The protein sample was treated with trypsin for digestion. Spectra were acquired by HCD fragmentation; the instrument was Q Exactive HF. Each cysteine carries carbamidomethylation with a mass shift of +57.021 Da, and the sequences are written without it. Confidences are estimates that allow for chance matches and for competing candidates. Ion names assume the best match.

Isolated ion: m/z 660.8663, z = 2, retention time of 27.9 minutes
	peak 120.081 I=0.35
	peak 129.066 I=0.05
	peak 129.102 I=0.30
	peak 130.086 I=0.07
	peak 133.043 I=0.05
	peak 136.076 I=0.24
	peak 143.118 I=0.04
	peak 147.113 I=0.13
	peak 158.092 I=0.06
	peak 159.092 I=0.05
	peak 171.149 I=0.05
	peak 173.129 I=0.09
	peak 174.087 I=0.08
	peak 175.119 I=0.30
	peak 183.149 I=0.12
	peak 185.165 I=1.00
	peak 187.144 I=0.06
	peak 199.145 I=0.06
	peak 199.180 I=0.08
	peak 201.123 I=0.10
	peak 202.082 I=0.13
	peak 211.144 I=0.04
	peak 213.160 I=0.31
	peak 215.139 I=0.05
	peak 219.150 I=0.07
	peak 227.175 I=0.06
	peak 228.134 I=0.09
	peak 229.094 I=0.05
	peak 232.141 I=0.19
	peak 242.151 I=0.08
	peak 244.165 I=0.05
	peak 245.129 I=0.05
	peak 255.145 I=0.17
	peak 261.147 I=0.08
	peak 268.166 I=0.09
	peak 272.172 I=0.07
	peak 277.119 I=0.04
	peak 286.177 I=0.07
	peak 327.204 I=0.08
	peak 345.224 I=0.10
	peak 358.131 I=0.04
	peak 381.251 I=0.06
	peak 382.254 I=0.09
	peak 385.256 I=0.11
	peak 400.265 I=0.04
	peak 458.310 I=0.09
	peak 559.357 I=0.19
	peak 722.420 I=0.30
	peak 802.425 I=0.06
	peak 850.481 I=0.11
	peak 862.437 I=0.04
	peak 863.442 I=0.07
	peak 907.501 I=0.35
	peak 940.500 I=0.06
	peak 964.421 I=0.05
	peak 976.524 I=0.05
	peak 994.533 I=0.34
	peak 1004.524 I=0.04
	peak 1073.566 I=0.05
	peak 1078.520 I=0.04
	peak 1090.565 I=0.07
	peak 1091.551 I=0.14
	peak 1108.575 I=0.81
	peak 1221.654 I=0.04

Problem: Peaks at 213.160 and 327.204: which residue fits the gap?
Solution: A gap of 114.044 fits asparagine (N), residue mass 114.043.

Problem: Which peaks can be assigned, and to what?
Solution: 175.119 y1 +R; 232.141 y2 +G; 345.224 y3 +L; 458.310 y4 +L; 559.357 y5 +T; 722.420 y6 +Y; 850.481 y7 +Q; 907.501 y8 +G; 994.533 y9 +S; 1108.575 y10 +N; 1221.654 y11 +I; 213.160 b2 +VI; 327.204 b3 +N; 158.092 y1-17; 1090.565 y10-18; 1091.551 y10-17; 185.165 a2; 174.087 internal NS-28; 187.144 internal TL-28; 199.180 internal LL-28; 202.082 internal NS; 215.139 internal TL; 227.175 internal LL; 228.134 internal IN; 136.076 Imm-Y

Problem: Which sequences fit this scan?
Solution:
1) VINSGQYTLLGR - very strong

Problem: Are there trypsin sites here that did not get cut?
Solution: None were missed.